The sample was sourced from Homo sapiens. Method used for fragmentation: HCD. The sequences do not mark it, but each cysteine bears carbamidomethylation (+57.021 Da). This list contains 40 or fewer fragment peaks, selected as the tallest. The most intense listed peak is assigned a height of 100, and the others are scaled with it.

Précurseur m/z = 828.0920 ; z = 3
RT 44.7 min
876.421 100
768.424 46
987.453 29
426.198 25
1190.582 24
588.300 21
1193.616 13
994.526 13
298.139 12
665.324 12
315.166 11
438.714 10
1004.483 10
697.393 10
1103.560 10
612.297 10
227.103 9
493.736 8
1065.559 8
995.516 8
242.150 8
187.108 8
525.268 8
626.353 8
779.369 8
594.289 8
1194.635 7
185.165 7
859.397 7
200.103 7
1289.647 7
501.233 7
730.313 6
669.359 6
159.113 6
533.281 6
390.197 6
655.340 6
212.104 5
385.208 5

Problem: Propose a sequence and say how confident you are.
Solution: VLGDLQAAPEAQVSVQPNFQQDK
Chance of being right: 99%

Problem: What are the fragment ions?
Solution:
- y(7), 876.421
- b(8), 768.424
- y(8)-NH3, 987.453
- internal PEAQ, 426.198
- y(10), 1190.582
- b(12), 1193.616
- b(10), 994.526
- internal APE, 298.139
- y(5), 665.324
- internal QVS, 315.166
- y(7)²⁺, 438.714
- y(8), 1004.483
- b(7), 697.393
- y(9), 1103.560
- internal PEAQVS, 612.297
- internal PE, 227.103
- y(8)-H2O²⁺, 493.736
- b(11), 1065.559
- internal LQ, 242.150
- internal VS, 187.108
- internal PEAQV, 525.268
- b(6), 626.353
- y(6), 779.369
- a(2), 185.165
- y(7)-NH3, 859.397
- internal QA, 200.103
- y(11), 1289.647
- y(4)-NH3, 501.233
- internal PNFQQD, 730.313
- internal VS-CO, 159.113
- y(3), 390.197
- internal PN, 212.104
- b(4), 385.208

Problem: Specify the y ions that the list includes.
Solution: y3, y5, y6, y7, y8, y9, y10 and y11.